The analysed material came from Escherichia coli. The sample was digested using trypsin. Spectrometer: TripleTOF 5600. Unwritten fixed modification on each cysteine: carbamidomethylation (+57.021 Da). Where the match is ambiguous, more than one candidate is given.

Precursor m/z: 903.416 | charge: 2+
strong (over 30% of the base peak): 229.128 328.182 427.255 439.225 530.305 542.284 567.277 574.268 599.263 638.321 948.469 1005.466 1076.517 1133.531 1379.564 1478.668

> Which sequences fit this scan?
DLVVDMGQFYAQYEK (very likely, 90%)

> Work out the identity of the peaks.
328.182 [b3], 427.255 [b4], 439.225 [y3], 542.284 [b5], 567.277 [y4], 638.321 [y5], 1005.466 [b9], 1076.517 [y8], 1133.531 [y9], 1478.668 [y12]